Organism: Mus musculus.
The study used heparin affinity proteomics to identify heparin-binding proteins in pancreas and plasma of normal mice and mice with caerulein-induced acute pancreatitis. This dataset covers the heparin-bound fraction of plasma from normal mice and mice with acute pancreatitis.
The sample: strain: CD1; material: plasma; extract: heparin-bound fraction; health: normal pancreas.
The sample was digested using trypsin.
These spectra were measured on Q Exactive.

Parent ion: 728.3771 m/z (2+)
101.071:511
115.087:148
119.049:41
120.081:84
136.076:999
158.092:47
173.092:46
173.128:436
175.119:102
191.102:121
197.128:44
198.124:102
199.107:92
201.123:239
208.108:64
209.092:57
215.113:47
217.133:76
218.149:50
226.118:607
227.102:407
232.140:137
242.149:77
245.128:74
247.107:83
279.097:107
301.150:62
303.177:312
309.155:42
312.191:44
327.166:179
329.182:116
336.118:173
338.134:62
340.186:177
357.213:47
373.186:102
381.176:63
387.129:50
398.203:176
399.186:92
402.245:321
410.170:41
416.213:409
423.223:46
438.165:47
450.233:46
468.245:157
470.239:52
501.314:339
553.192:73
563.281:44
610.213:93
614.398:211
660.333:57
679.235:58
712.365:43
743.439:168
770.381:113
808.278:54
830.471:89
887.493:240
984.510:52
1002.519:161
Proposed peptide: SLQPEIQPFPQTA, probability 99%
Chemical formula: C66H102N16O21
Theoretical neutral mass: 1454.7405 Da
Share of listed intensity explained: 35%
Cleavages seen: 6 of 12
Source protein: Histidine-rich glycoprotein (Hrg, Q9ESB3)
Species: Mus musculus
Residues whose order the peaks leave open: S1-L2, P4-Q7, P10-Q11, T12-A13
What each peak is: 101.071: Q immonium | 120.081: F immonium | 173.092: y2-H2O | 173.128: a2 | 191.102: y2 | 201.123: b2 | 301.150: y3-H2O | 309.155: internal-PQT-H2O | 327.166: internal-PQT | 329.182: b3 | 340.186: internal-PEI | 373.186: internal-QPF | 398.203: y4-H2O | 399.186: y4-NH3 | 416.213: y4 | 468.245: internal-LQPE | 470.239: internal-QPFP | 563.281: y5 | 660.333: y6 | 712.365: internal-PEIQPF | 770.381: y7-H2O